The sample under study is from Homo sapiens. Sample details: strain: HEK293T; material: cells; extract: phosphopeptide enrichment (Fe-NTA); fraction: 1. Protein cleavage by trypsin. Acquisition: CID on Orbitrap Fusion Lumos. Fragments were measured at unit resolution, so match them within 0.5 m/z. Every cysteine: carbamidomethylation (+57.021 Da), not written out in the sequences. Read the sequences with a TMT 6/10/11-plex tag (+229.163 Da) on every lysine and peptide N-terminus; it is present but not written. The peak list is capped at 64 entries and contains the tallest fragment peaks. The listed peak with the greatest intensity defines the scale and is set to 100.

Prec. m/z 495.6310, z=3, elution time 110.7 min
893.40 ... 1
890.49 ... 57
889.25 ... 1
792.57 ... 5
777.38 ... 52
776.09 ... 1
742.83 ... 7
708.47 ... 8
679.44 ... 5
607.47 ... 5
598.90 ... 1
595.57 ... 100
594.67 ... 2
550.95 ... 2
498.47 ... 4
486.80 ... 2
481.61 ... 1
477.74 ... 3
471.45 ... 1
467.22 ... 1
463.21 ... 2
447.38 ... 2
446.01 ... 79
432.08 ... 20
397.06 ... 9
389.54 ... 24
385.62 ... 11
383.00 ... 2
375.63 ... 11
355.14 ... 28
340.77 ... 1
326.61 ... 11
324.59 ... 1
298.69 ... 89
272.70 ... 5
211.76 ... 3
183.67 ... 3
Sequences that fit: {"ALS[+79.9663]PVIPLIPR": "probable, 90%"}
Mass error: -1.3 ppm
Explained intensity: 82%
Backbone bonds with an ion: 3 of 10
Protein: Histone-lysine N-methyltransferase 2D (KMT2D, O14686)
Residues: 4736-4746
Neutral mass: 1483.871 Da
Order not fixed by the main ion series: A1-V5, L8-R11
Labelled peaks: 298.69: y5^2, 355.14: y6^2, 389.54: b5^2, 397.06: b6-H3PO4^2, 446.01: b6^2, 463.21: precursor-H3PO4^3, 498.47: y4, 595.57: y5, 679.44: b5-H3PO4, 708.47: y6, 777.38: b5, 792.57: b6-H3PO4, 890.49: b6